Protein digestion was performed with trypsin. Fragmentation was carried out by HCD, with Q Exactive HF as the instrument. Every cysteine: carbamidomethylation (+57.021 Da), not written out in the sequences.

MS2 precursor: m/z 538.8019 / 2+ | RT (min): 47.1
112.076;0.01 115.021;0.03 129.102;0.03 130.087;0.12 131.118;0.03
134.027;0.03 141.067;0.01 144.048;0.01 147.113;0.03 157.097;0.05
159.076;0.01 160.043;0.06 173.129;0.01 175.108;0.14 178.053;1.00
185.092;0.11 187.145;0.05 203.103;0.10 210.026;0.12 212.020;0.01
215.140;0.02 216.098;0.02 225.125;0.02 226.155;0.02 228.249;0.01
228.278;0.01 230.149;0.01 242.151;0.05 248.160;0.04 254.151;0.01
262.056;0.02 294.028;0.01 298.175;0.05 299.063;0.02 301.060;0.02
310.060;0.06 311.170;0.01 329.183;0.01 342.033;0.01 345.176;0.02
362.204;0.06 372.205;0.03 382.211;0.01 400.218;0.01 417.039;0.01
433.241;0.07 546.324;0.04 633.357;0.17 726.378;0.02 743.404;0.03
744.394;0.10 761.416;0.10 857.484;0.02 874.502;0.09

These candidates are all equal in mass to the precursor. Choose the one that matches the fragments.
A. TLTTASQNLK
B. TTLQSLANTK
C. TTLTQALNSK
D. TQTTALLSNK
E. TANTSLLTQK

B
Ion matches (b and y): 3 for A, 9 for B, 4 for C, 1 for D and 1 for E.

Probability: 99%
Matched peaks:
633.357,y6
175.108,a2
130.087,y1-NH3
185.092,b2-H2O
203.103,b2
744.394,y7-NH3
761.416,y7
874.502,y8
433.241,y4
362.204,y3
298.175,b3-H2O
187.145,int. TL-CO
242.151,int. LQ
546.324,y5
248.160,y2
129.102,y1-H2O
743.404,y7-H2O
372.205,y7-H2O++
147.113,y1
345.176,y3-NH3
216.098,int. QS
215.140,int. TL
329.183,int. LQS
311.170,int. LQS-H2O
400.218,int. QSLA
230.149,y2-H2O